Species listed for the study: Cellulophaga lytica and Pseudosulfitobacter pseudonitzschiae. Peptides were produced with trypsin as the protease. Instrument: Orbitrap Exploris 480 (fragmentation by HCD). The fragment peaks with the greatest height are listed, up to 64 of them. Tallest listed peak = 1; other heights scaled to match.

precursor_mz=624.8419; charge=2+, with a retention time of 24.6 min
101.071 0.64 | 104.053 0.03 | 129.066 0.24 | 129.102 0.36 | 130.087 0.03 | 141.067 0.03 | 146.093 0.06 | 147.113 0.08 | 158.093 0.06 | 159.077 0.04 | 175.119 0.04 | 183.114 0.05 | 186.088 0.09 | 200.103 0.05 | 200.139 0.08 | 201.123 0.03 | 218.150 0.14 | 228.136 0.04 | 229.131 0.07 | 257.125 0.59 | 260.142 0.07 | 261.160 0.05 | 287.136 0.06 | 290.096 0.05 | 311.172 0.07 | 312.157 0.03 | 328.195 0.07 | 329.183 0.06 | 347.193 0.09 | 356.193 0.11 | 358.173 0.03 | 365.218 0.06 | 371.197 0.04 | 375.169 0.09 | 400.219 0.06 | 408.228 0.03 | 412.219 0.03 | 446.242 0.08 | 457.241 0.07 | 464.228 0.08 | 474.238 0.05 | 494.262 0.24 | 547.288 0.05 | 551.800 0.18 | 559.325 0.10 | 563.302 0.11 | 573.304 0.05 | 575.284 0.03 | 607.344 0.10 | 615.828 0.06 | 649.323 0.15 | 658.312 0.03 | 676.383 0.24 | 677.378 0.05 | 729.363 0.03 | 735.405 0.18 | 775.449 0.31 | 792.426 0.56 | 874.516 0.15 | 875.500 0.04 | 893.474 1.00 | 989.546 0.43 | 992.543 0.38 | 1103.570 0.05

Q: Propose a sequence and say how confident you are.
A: {"MKDVVIVSMAR": 0.90}

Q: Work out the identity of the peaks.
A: y1 (175.119); y4 (464.228); y5 (563.302); y6 (676.383); y7 (775.449); y8 (874.516); y9 (989.546); y10^2+ (559.325); b2 (260.142); b3 (375.169); b4 (474.238); b5 (573.304); y1-17 (158.093); y2-17 (229.131); a4 (446.242); precursor-18^2+ (615.828); M immonium (104.053)
Another precursor seems to contribute: GAQVTGGAIFEAK (2+, m/z 624.83): b2 (129.066); y1 (147.113); y2 (218.150); b3 (257.125); y3 (347.193); b4 (356.193); b5 (457.241); y4 (494.262); y5 (607.344); y7 (735.405); y8 (792.426); y9 (893.474); y10 (992.543)